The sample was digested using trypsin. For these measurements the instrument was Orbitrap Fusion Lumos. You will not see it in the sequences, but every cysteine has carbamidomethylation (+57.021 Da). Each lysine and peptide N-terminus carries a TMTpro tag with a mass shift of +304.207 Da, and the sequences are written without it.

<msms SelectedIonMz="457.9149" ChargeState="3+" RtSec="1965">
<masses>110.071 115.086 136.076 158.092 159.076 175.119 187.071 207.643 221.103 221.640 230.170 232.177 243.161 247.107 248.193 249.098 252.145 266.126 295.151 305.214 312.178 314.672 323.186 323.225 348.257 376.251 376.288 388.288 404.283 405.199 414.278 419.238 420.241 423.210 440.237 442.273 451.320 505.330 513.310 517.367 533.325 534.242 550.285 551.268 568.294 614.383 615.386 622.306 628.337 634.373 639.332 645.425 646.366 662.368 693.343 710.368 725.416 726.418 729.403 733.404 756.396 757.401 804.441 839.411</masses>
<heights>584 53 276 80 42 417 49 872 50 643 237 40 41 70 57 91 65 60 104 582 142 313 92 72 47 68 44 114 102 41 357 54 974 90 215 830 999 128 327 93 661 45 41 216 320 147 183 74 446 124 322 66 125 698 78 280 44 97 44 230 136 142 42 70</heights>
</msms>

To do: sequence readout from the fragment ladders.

With a charge of 3+, the precursor at m/z 457.9149 amounts to 1370.723 Da as a neutral molecule.

y fragments, read from the C-terminus, starting with one water and one proton (19.018):
y1 175.119: +156.101 = R
y2 312.178: +137.059 = H
y3 440.237: +128.059 = Q
y4 568.294: +128.057 = Q
y5 639.332: +71.038 = A
y6 710.368: +71.036 = A
y7 839.411: +129.043 = E
Mass difference, last y ion to MH+: 532.32 = possibly D + L/I, or E + V, or M + P, after taking off the terminal +304.21

Take a proton (1.007) as the start and read the b series from the N-terminus:
b1 420.241: +419.234 = D with the terminal +304.21
b2 533.325: +113.084 = L/I
b3 662.368: +129.043 = E
b4 733.404: +71.036 = A
b5 804.441: +71.037 = A

The matched peptide reads DLEAAQQHR and has a calculated mass of 1370.723 Da. These steps cannot tell L from I.

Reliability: 99%
Assigned peaks: imm(H) 110.071, y1-NH3+ 158.092, y1+ 175.119, QH internal 266.126, y2-NH3+ 295.151, whole tag 305.214, y2+ 312.178, b1+ 420.241, y3-NH3+ 423.210, y3+ 440.237, a2+ 505.330, b2+ 533.325, y4-H2O+ 550.285, y4-NH3+ 551.268, y4+ 568.294, y5-NH3+ 622.306, a3+ 634.373, y5+ 639.332, b3+ 662.368, y6-NH3+ 693.343, y6+ 710.368, b4+ 733.404, b5+ 804.441, y7+ 839.411